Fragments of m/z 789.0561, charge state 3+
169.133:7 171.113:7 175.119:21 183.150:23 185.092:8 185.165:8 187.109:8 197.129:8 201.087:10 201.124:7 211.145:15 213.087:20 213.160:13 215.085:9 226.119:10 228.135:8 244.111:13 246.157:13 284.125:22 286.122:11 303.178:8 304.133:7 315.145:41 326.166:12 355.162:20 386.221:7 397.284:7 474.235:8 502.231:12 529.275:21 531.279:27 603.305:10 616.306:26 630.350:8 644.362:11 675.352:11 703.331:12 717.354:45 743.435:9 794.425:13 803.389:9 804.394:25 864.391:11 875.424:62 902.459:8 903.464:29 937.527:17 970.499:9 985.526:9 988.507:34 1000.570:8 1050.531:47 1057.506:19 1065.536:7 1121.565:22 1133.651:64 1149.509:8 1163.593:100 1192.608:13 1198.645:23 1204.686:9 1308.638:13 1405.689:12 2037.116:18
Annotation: y1 +R 175.119 | y2 +A 246.157 | y3 +G 303.178 | y5 +PE 529.275 | y6 +S 616.306 | y7 +T 717.354 | y9 +SA 875.424 | y10 +L 988.507 | y12 +PI 1198.645 | b3 +MTA 304.133 | b5 +LG 474.235 | b8 +FNE 864.391 | y10-H2O 970.499 | b2-H2O 215.085 | b3-H2O 286.122 | b11-H2O 1149.509 | internal-PEG 284.125 | internal-PEGA 355.162
Interpretation: MTALGFNEMATPILSATSPEGAR [high, 99%]
PTMs: none | Calculated monoisotopic mass: 2364.1454 Da | Precursor error: +0.5 ppm | Matched intensity: 32% | Bonds covered: 12 of 22 | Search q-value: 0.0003 | Protein: Aspartate--tRNA ligase (aspS, A0ABY3Z2Y7) | Residues whose order the peaks leave open: M1-A3, L4-G5, F6-E8, M9-T11, P12-I13, S15-A16, P19-E20

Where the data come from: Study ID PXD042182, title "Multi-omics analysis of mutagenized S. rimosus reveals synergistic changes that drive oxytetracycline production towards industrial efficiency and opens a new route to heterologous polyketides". The sample material stems from Streptomyces rimosus subsp. rimosus. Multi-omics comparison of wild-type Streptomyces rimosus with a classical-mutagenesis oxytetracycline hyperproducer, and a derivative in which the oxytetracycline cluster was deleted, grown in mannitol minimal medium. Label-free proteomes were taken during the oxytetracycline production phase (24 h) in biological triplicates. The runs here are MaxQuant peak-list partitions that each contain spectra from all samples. Recorded for this sample: material: cells. Cleaved with trypsin. Spectra were acquired on Q Exactive HF. Where isotope peaks gave a fragment's charge, it was converted to its singly charged m/z.